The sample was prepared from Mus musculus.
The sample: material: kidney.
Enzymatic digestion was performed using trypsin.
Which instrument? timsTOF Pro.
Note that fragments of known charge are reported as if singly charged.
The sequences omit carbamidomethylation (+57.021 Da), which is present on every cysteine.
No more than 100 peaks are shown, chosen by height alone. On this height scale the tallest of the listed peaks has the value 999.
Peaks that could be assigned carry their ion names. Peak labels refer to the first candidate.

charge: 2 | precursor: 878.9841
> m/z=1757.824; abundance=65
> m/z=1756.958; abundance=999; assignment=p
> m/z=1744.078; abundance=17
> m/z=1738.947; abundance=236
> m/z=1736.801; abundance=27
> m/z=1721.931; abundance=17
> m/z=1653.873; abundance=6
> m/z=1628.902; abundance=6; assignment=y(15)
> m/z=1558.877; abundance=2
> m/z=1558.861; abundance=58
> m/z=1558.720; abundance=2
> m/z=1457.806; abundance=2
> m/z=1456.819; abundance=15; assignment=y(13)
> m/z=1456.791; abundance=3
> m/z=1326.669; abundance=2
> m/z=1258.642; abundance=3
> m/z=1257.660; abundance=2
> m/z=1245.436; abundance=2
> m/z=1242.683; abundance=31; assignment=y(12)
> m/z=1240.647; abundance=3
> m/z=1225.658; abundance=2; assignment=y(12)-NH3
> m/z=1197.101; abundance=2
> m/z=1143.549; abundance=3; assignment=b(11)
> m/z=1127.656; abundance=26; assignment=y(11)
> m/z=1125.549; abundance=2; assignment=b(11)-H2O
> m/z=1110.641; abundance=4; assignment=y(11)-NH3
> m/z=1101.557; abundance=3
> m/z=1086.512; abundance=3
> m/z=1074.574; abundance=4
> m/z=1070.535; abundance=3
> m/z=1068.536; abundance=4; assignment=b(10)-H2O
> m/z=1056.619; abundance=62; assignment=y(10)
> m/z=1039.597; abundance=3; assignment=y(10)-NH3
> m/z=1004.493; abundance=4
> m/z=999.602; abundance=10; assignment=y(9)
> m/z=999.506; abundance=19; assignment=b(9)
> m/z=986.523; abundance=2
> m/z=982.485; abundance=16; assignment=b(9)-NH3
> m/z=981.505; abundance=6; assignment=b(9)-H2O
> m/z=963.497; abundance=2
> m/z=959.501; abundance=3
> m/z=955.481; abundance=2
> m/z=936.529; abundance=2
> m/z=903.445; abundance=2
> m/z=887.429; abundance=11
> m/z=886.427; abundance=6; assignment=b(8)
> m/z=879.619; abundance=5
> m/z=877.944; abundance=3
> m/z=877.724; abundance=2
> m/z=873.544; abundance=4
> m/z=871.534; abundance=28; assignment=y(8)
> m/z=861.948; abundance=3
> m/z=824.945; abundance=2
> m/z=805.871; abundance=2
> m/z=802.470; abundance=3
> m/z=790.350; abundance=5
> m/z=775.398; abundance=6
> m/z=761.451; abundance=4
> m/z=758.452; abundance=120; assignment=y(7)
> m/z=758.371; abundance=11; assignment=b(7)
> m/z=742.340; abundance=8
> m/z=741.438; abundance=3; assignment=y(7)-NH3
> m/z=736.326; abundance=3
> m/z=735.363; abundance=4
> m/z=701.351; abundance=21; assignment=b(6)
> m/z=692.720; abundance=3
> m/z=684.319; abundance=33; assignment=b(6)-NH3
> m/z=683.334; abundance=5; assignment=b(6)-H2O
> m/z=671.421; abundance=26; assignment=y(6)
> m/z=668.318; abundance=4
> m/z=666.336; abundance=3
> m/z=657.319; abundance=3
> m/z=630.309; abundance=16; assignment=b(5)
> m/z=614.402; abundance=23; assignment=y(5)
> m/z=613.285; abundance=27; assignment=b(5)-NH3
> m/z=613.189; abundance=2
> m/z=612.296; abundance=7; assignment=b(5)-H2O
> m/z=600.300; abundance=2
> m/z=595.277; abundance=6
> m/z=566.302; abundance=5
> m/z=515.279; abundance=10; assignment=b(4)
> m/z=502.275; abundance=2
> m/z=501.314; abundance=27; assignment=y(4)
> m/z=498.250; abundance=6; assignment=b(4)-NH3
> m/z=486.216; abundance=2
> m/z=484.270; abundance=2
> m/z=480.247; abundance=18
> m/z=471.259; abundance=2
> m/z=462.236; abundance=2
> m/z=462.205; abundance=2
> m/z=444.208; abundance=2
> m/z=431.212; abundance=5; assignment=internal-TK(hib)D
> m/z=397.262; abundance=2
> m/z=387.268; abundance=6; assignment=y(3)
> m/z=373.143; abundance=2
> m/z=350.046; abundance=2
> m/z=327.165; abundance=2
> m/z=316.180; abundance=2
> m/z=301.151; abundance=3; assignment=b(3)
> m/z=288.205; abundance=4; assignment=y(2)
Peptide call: QATK(hib)DAGQISGLNVLR
Confidence: strong
Close rivals: none found
Cleavages seen: 13 of 15; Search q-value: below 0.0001; Source protein: Stress-70 protein, mitochondrial (Hspa9, P38647); Species: Mus musculus; Stretches of unproven order: A2-T3, L15-R16